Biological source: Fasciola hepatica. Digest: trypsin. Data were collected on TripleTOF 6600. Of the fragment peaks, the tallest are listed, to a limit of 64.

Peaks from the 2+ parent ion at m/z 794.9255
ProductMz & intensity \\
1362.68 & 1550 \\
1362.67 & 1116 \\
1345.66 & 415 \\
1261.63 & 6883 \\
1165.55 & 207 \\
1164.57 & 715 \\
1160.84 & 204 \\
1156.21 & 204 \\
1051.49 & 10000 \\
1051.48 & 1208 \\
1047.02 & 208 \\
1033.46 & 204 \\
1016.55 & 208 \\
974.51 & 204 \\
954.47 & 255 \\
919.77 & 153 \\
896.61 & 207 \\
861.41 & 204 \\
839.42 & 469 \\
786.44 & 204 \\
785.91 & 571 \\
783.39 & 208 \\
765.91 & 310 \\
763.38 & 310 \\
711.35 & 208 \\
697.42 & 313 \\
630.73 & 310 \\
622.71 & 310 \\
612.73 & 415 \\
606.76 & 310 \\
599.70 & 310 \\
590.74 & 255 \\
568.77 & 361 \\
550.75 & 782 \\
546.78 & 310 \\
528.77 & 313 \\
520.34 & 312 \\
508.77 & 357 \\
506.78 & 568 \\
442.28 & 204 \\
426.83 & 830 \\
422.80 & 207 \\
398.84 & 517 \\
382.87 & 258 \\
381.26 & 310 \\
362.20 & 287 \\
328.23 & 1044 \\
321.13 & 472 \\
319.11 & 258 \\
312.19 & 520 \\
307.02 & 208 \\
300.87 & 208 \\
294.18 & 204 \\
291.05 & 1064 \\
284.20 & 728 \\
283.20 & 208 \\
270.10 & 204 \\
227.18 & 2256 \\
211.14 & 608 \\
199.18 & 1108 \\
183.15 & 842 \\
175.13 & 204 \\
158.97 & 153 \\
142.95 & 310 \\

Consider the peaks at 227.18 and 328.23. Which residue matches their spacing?
gap=101.05; residue=threonine (T); residue mass=101.05

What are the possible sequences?
LLTPLPDGAYWTGGK, probability 99%

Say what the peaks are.
a_2 (199.18), b_2 (227.18), int(LTP-18) (294.18), int(LTP) (312.19), b_3 (328.23), y_4 (362.20), b_5-18 (520.34), y_6 (711.35), precursor-18^2 (785.91), precursor-17^2 (786.44), y_8 (839.42), y_9 (954.47), y_10-18 (1033.46), y_10 (1051.48), y_11 (1164.57), y_12 (1261.63), y_13-17 (1345.66), y_13 (1362.67)

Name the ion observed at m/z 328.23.
The peak at m/z 328.23 is the ion b_3, which here means the first 3 residues (LLT), charge 1+.